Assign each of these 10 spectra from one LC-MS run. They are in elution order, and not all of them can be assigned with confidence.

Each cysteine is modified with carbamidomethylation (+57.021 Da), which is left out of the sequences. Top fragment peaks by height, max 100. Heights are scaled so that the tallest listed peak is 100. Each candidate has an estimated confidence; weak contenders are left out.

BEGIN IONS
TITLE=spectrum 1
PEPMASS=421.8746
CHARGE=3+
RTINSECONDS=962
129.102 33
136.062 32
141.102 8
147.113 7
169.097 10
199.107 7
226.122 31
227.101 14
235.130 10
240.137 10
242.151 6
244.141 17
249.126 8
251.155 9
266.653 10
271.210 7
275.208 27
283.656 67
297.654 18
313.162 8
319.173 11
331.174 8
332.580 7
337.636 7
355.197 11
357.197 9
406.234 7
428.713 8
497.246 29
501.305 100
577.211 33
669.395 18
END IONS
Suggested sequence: SRSPS[Phospho]PAPEKK 55%; alternatively SRS[Phospho]PSPAPEKK 45%
Species: Homo sapiens
Explained peaks for the leading candidate: 129.102 y1-H2O, 141.102 int. PA-CO, 147.113 y1, 169.097 int. PA, 199.107 int. PE-CO, 227.101 int. PE, 242.151 y4-H2O++, 244.141 b2, 249.126 b5-H3PO4++, 251.155 y4++, 275.208 y2, 297.654 b6-H3PO4++, 313.162 b3-H2O, 331.174 b3, 337.636 b6-H2O++, 355.197 int. PEK, 497.246 b5-H3PO4, 501.305 y4, 577.211 b5-H2O, 669.395 y6

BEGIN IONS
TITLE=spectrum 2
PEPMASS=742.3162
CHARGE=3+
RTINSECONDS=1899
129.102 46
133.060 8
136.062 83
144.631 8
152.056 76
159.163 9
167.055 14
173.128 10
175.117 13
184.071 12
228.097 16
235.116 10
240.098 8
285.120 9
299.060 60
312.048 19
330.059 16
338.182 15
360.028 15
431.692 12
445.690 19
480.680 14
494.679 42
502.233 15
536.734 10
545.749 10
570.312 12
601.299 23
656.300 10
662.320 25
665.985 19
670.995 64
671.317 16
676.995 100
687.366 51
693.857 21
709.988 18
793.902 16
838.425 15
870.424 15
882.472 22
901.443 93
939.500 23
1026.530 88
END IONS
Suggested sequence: S[Phospho]GTGS[Phospho]GGSTPHISGPGPGRPSSK 60%; alternatively SGT[Phospho]GS[Phospho]GGSTPHISGPGPGRPSSK 20%; alternatively S[Phospho]GTGSGGST[Phospho]PHISGPGPGRPSSK 5%
Species: Homo sapiens
Explained peaks for the leading candidate: 129.102 y1-H2O, 228.097 b3-H3PO4, 285.120 b4-H3PO4, 338.182 int. HIS, 494.679 b11-H3PO4++, 570.312 y12++, 687.366 y14++, 838.425 y18++, 882.472 y9, 901.443 y20-H3PO4++, 939.500 y10, 1026.530 y11

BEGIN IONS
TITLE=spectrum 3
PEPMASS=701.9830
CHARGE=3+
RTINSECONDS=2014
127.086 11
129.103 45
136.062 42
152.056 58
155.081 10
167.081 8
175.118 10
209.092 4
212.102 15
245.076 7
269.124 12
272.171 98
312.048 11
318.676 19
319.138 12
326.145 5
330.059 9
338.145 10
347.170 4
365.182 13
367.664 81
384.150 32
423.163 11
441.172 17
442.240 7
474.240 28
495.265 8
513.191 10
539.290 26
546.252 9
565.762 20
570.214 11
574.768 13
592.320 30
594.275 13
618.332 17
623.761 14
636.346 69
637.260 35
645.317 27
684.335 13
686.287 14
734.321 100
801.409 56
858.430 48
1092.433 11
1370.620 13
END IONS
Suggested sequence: KSSEGGVGVGPGGGDEPPTS[Phospho]PR 85%
Calculated monoisotopic mass: 2102.9270 Da
Error: +0.1 ppm
Matched intensity: 64%
Species: Homo sapiens
Explained peaks: 127.086 int. GP-CO, 155.081 int. GP, 175.118 y1, 212.102 int. GPG, 245.076 int. DE, 269.124 int. GPGG, 272.171 y2, 318.676 y6-H3PO4++, 319.138 y5++, 367.664 y6++, 384.150 int. PGGGD, 442.240 y4-H3PO4, 513.191 int. PGGGDE, 539.290 y5-H3PO4, 546.252 b6, 574.768 y12-H3PO4++, 623.761 y12++, 636.346 y6-H3PO4, 645.317 b7, 684.335 b8-H2O, 734.321 y6, 801.409 b9, 858.430 b10, 1092.433 y10, 1370.620 b16

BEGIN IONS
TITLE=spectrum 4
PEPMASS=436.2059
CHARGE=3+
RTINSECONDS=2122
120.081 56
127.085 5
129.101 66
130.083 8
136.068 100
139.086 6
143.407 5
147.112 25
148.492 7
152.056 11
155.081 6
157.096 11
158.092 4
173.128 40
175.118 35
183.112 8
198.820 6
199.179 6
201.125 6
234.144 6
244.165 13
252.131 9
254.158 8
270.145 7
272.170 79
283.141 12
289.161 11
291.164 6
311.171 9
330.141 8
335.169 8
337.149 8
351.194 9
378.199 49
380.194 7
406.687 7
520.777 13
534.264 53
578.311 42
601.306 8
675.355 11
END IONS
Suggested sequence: AQT[Phospho]PPGPSLSGSK 99%
Calculated monoisotopic mass: 1305.5966 Da
Error: -0.6 ppm
Matched intensity: 37%
Species: Homo sapiens
Explained peaks: 129.101 y1-H2O, 130.083 y1-NH3, 147.112 y1, 234.144 y2, 252.131 int. PPG, 283.141 b3-H3PO4, 291.164 y3, 378.199 y4, 380.194 b4-H3PO4, 534.264 b6-H3PO4, 578.311 y6, 675.355 y7

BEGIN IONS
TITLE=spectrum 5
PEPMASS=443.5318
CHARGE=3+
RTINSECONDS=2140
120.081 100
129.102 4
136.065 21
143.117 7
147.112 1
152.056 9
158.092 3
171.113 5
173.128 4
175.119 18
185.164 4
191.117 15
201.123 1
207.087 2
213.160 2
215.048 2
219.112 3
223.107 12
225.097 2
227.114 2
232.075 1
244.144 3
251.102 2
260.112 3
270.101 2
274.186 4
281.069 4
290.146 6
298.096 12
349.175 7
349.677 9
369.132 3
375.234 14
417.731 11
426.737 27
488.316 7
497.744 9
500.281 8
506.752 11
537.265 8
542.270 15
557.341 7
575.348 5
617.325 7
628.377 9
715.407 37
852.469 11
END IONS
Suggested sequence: FACHSAS[Phospho]LTVR 55%; alternatively FACHS[Phospho]ASLTVR 45%
Species: Homo sapiens
Explained peaks for the leading candidate: 120.081 imm F, 158.092 y1-NH3, 173.128 int. TV-CO, 175.119 y1, 191.117 a2, 201.123 int. TV, 207.087 int. HS-H2O, 219.112 b2, 225.097 int. HS, 232.075 int. AC, 270.101 int. CH-CO, 274.186 y2, 298.096 int. CH, 369.132 int. ACH, 375.234 y3, 426.737 y8-H3PO4++, 488.316 y4, 506.752 y9-H3PO4++, 542.270 y10-H3PO4++, 557.341 y5-H3PO4, 628.377 y6-H3PO4, 715.407 y7-H3PO4, 852.469 y8-H3PO4

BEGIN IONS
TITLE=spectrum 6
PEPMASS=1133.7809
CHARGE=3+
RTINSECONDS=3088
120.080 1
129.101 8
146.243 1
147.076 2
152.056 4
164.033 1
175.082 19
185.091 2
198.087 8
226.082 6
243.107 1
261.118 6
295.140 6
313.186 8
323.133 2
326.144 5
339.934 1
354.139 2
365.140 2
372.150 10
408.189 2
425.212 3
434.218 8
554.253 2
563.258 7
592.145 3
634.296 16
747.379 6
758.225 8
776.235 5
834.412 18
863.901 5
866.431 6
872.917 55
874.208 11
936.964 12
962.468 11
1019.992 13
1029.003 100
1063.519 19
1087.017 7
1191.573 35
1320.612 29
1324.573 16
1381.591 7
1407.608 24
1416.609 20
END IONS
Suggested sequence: SS[Phospho]SQPSSCCS[Phospho]DPSKPGGNVEGATQSLAEQMR 10%; alternatively SS[Phospho]SQPSS[Phospho]CCSDPSKPGGNVEGATQSLAEQMR 10%; alternatively S[Phospho]SSQPSS[Phospho]CCSDPSKPGGNVEGATQSLAEQMR 10%; alternatively SSS[Phospho]QPSSCCS[Phospho]DPSKPGGNVEGATQSLAEQMR 10%
Explained peaks for the leading candidate: 185.091 int. PS, 313.186 int. PSK, 326.144 int. PGGN, 372.150 b4-H3PO4, 425.212 int. PGGNV, 434.218 y3, 554.253 int. PGGNVE, 563.258 y4, 634.296 y5, 747.379 y6, 834.412 y7, 863.901 y17-H2O++, 872.917 y17++, 936.964 y18++, 962.468 y8, 1019.992 y20-H2O++, 1029.003 y20++, 1063.519 y9, 1191.573 y11, 1320.612 y12, 1324.573 y25-H3PO4++, 1416.609 y27-H3PO4++

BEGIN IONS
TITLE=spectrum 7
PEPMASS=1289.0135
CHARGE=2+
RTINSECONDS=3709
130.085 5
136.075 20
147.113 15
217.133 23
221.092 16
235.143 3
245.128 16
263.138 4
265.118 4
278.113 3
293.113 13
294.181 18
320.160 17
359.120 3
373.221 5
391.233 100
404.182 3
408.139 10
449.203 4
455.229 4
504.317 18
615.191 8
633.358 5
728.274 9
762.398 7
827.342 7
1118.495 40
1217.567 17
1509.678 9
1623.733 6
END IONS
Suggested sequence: YGVYEDENYEVGS[Phospho]DDEEIPFK 99%
Calculated monoisotopic mass: 2576.0156 Da
Error: -1.2 ppm
Matched intensity: 91%
Species: Homo sapiens
Explained peaks: 130.085 y1-NH3, 136.075 imm Y, 147.113 y1, 217.133 int. PF-CO, 221.092 b2, 235.143 int. VY-CO, 245.128 int. PF, 263.138 int. VY, 265.118 int. YE-CO, 278.113 int. NY, 293.113 int. YE, 294.181 y2, 320.160 b3, 359.120 int. DEN, 373.221 y3-H2O, 391.233 y3, 408.139 int. YED, 449.203 int. GVYE, 504.317 y4, 633.358 y5, 762.398 y6, 1118.495 y10-H3PO4, 1217.567 y11-H3PO4, 1509.678 y13-H3PO4

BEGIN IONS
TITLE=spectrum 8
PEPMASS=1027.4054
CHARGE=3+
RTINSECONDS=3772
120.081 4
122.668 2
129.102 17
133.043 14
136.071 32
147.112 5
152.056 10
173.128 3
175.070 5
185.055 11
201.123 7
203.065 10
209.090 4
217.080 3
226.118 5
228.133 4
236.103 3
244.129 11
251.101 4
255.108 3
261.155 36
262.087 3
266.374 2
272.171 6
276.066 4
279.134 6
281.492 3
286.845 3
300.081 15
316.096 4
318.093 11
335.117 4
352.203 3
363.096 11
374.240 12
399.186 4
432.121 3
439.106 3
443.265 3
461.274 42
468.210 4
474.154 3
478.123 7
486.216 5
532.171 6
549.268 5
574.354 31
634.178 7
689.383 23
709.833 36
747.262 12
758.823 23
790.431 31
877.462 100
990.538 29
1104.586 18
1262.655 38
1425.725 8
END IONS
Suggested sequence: DSDCSS[Phospho]LCTSESMDYGTNLSTDLSLNK 45%; alternatively DSDCS[Phospho]SLCTSESMDYGTNLSTDLSLNK 20%; alternatively DSDCSSLCTSES[Phospho]MDYGTNLSTDLSLNK 15%; alternatively DSDCSSLCTS[Phospho]ESMDYGTNLSTDLSLNK 10%
Species: Homo sapiens
Explained peaks for the leading candidate: 129.102 y1-H2O, 133.043 imm C(cam), 147.112 y1, 173.128 int. LS-CO, 175.070 a2, 185.055 b2-H2O, 201.123 int. LS, 203.065 b2, 217.080 int. SE, 228.133 int. NL, 244.129 y2-NH3, 261.155 y2, 262.087 int. CT, 276.066 int. DC, 300.081 b3-H2O, 318.093 b3, 363.096 int. SDC, 374.240 y3, 443.265 y4-H2O, 461.274 y4, 478.123 b4, 574.354 y5, 634.178 b6-H3PO4, 689.383 y6, 747.262 b7-H3PO4, 790.431 y7, 877.462 y8, 990.538 y9, 1104.586 y10, 1262.655 y12, 1425.725 y13

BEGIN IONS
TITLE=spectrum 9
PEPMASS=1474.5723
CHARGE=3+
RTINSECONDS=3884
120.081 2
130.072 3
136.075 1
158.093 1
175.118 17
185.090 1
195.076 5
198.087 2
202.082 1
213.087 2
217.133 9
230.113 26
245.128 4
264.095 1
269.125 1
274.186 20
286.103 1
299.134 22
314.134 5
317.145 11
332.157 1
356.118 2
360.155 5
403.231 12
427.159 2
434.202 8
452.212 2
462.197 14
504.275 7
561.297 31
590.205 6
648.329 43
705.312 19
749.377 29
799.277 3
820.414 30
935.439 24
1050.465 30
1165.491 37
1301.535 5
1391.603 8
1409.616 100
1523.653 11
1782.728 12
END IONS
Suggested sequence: TQSYPTDWS[Phospho]DDESNNPFSSTDANGDSNPFDDDATSGTEVR 35%; alternatively TQSYPTDWSDDES[Phospho]NNPFSSTDANGDSNPFDDDATSGTEVR 25%; alternatively TQSYPT[Phospho]DWSDDESNNPFSSTDANGDSNPFDDDATSGTEVR 20%
Explained peaks for the leading candidate: 120.081 imm F, 136.075 imm Y, 158.093 y1-NH3, 175.118 y1, 202.082 int. SN, 213.087 b2-NH3, 217.133 int. PF-CO, 230.113 b2, 245.128 int. PF, 274.186 y2, 299.134 b3-H2O, 314.134 int. PTD, 317.145 b3, 332.157 int. PFS, 360.155 int. PFD, 403.231 y3, 462.197 b4-H2O, 504.275 y4, 561.297 y5, 590.205 int. PFDDD, 648.329 y6, 705.312 y13++, 749.377 y7, 820.414 y8, 935.439 y9, 1050.465 y10, 1165.491 y11, 1301.535 y25++, 1391.603 y13-H2O, 1409.616 y13, 1523.653 y14, 1782.728 y17

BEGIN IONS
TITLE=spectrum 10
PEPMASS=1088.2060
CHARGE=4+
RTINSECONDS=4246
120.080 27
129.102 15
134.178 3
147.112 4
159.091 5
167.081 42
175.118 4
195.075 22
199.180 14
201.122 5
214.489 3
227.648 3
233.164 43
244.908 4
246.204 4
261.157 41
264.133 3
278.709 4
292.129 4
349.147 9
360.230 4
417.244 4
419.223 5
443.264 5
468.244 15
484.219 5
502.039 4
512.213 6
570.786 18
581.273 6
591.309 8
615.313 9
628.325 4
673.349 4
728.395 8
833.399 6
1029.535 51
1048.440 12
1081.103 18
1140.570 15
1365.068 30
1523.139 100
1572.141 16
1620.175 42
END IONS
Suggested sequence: FIVTLDGVPS[Phospho]PPGYMS[Phospho]DQEEDMCFEGMKPVNQTAASNK 50%; alternatively FIVT[Phospho]LDGVPSPPGYMS[Phospho]DQEEDMCFEGMKPVNQTAASNK 15%; alternatively FIVT[Phospho]LDGVPS[Phospho]PPGYMSDQEEDMCFEGMKPVNQTAASNK 10%; alternatively FIVTLDGVPS[Phospho]PPGY[Phospho]MSDQEEDMCFEGMKPVNQTAASNK 5%
Species: Homo sapiens
Explained peaks for the leading candidate: 120.080 imm F, 129.102 y1-H2O, 147.112 y1, 201.122 int. VT, 233.164 a2, 261.157 b2, 360.230 b3, 419.223 y4, 443.264 b4-H2O, 591.309 y6, 673.349 y13++, 728.395 b7-H2O, 833.399 y8, 1029.535 y10, 1081.103 y28+++, 1365.068 y24-H3PO4++, 1572.141 y28-H3PO4++

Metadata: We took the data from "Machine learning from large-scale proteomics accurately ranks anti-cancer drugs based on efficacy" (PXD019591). The sample originates from Homo sapiens. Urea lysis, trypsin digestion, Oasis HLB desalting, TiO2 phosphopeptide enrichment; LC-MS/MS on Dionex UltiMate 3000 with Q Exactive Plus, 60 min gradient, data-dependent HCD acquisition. Sample details: material: cancer cell line. Proteins were subjected to digestion with trypsin. The instrument used was Q Exactive Plus.